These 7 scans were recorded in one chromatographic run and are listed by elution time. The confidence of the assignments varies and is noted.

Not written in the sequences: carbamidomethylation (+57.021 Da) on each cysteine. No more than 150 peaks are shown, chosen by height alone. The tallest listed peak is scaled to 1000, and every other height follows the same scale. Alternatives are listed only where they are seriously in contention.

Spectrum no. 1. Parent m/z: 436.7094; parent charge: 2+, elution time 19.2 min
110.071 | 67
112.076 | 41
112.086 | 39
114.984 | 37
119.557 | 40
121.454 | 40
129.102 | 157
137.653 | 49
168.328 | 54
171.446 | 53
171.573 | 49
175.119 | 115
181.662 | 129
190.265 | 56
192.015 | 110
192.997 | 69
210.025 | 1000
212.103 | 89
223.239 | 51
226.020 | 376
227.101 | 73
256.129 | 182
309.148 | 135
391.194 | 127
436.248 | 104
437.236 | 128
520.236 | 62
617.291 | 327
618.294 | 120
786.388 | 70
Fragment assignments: nothing assigned
Proposed sequence: not identified
Precursor neutral mass: 871.404 Da

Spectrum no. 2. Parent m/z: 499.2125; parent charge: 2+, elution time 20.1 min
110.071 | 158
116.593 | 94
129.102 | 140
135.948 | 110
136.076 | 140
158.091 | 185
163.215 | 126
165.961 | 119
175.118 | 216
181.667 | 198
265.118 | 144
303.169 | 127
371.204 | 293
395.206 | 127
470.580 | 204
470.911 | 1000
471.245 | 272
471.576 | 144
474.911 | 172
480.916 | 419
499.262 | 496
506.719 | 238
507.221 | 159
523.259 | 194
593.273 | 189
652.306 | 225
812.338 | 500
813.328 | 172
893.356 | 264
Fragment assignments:
136.076	imm(Y)
158.091	a2
175.118	y1
395.206	y3
523.259	y4
652.306	y5
812.338	y6
Proposed sequence: NACEQGYR 95%
Error: +2.1 ppm
Precursor neutral mass: 996.410 Da

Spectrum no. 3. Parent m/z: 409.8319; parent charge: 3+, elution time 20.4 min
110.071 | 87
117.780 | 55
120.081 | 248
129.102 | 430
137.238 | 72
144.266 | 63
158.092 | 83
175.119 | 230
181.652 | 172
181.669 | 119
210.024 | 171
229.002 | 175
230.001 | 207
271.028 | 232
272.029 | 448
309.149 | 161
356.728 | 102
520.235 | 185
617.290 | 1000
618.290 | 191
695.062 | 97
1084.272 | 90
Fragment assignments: nothing assigned
Proposed sequence: none found
Precursor neutral mass: 1226.474 Da

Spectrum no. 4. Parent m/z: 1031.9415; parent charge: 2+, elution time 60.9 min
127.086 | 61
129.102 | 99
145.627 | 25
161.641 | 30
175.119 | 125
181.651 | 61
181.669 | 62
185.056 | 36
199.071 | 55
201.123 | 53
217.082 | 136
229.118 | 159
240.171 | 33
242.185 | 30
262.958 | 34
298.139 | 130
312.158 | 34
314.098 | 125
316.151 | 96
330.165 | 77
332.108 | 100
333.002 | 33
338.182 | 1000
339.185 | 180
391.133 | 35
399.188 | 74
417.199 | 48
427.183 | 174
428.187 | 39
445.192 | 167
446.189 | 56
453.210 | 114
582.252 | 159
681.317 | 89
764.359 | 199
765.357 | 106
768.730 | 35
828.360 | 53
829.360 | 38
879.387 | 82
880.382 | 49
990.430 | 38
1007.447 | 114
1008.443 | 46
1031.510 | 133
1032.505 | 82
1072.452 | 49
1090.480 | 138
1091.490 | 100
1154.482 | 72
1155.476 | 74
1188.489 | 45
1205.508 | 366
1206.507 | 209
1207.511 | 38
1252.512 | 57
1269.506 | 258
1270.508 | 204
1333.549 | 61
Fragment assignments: nothing assigned
Proposed sequence: unknown
Precursor neutral mass: 2061.868 Da

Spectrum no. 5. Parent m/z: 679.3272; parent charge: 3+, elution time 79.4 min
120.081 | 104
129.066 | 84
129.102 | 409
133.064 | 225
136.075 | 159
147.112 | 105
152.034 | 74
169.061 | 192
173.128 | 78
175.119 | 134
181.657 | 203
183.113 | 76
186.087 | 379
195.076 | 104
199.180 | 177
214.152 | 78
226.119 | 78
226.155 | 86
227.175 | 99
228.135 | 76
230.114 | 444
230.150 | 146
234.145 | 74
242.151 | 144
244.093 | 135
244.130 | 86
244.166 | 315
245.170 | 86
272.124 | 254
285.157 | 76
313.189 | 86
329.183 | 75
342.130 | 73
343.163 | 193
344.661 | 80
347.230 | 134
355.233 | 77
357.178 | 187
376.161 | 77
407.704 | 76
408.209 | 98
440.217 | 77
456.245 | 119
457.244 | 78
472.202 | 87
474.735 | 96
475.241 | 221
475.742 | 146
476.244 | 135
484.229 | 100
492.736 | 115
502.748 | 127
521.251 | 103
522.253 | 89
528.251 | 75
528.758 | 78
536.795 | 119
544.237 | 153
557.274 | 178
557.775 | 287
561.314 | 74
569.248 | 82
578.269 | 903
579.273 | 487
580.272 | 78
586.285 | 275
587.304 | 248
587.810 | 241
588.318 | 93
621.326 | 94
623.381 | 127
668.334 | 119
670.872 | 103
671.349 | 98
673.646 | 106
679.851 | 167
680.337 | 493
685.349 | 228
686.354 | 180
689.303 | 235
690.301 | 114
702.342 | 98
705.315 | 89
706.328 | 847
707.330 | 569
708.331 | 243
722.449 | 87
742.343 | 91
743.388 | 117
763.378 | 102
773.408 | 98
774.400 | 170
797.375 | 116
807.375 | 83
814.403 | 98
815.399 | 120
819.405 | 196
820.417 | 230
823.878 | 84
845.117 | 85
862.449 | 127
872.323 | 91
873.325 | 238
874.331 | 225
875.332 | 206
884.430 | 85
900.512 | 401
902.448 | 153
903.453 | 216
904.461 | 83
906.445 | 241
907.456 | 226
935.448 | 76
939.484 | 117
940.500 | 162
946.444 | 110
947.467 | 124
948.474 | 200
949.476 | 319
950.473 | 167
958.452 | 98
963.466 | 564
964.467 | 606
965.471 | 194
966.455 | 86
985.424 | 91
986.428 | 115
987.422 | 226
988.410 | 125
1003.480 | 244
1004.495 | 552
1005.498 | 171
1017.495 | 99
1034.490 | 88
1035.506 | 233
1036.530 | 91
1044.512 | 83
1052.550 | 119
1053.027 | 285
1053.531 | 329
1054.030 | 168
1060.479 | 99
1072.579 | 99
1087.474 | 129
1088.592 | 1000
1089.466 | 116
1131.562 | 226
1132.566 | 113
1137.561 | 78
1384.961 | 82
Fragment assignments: nothing assigned
Proposed sequence: no confident match
Precursor neutral mass: 2034.960 Da

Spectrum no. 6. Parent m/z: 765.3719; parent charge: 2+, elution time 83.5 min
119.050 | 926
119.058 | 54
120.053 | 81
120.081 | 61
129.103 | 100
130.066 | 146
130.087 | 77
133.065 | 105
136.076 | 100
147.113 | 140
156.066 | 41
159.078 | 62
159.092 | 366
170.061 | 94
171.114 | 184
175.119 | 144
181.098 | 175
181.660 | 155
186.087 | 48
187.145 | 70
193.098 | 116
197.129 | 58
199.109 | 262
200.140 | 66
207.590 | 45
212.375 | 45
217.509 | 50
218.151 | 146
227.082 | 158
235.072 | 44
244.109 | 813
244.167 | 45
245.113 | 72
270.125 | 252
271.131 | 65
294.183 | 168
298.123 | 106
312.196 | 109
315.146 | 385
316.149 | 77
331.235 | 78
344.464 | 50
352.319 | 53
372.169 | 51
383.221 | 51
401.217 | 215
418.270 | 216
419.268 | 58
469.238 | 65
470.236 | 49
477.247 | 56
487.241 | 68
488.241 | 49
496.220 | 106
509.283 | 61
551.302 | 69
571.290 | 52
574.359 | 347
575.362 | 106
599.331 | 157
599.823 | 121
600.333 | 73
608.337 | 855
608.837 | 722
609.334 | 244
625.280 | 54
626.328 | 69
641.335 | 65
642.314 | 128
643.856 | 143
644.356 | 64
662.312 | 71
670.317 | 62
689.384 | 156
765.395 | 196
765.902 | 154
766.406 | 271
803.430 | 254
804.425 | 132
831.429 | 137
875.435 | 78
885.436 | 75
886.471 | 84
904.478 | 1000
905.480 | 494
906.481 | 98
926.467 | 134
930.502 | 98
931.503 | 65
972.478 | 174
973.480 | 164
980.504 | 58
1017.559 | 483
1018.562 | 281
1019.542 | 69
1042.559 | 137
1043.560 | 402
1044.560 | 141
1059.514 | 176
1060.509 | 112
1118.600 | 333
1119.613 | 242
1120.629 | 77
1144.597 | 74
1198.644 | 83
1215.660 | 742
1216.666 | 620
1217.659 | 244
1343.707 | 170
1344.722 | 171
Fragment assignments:
120.081	imm(F)
159.092	imm(W)
175.119	y1
186.087	b2
372.169	b3
875.435	y7
972.478	y8
973.480	y8 iso1
1059.514	y9
1060.509	y9 iso1
Proposed sequence: GQWVSPPFEPTER 65%
Precursor neutral mass: 1528.729 Da
Likely interfering peptide: WGAPTITNDGVSIAK, 2+, precursor 765.40. Ions: y1 147.113, y2 218.151, b2 244.109, b3 315.146, y3 331.235, y4 418.270, y6 574.359, b6 626.328, y7 689.384, y8 803.430, y9 904.478, y10 1017.559, y12 1215.660

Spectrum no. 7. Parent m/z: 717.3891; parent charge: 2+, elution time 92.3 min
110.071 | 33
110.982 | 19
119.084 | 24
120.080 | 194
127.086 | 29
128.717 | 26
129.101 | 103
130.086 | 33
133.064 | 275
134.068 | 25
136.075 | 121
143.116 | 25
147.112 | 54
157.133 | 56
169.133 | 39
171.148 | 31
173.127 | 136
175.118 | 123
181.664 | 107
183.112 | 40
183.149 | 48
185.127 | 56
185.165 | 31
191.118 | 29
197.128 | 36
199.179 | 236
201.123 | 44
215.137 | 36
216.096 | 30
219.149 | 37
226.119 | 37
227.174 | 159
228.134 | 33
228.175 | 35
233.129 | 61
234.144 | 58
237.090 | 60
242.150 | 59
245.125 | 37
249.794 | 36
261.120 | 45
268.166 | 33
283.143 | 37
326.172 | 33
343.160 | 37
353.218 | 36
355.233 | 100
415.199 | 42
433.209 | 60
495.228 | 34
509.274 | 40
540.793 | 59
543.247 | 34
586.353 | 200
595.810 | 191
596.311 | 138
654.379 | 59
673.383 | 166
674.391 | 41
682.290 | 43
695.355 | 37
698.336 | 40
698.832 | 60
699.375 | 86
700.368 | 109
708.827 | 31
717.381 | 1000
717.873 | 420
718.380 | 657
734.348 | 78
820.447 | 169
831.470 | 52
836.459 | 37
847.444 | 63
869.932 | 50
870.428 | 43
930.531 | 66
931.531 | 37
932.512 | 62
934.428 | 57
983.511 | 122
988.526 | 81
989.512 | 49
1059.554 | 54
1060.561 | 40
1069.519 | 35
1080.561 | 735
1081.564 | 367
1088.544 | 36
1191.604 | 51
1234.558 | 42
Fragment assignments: nothing assigned
Proposed sequence: unknown
Precursor neutral mass: 1432.764 Da

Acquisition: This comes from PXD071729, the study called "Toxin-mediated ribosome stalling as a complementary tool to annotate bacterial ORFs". The sample derives from Mycobacterium tuberculosis H37Rv. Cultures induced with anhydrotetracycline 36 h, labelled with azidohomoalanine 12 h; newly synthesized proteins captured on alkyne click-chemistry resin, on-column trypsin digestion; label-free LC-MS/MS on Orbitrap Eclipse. Protein digestion was performed with trypsin. Run on Orbitrap Eclipse.